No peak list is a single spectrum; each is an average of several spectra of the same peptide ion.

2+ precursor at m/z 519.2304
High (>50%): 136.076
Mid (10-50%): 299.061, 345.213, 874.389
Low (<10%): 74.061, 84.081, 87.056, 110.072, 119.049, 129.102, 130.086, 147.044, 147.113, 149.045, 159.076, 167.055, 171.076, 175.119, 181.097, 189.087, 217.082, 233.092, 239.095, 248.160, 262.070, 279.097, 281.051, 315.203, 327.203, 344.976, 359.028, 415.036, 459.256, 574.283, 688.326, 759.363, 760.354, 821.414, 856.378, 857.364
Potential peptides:
- YN[Deamidated]ANDNPTK	0.99
Mods: deamidation on N2
Chemical formula: C43H64N12O18
Cleavages seen: 8 of 8
Residues whose order the peaks leave open: none
Fragment annotation: Y immonium at 136.076 | y8 at 874.389 | y3 at 345.213 | b2 at 279.097 | y6 at 688.326 | y7 at 759.363 | y1 at 147.113 | y1-H2O at 129.102 | y4 at 459.256 | T immonium at 74.061 | K-NH3 immonium at 84.081 | y5 at 574.283 | y7 isotope at 760.354 | y8-NH3 at 857.364 | y1-NH3 at 130.086 | y2 at 248.160 | b2-NH3 at 262.070 | y8-H2O at 856.378 | N immonium at 87.056 | y3-H2O at 327.203

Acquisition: Taxonomy: Escherichia coli. Precursor fragmentation: HCD.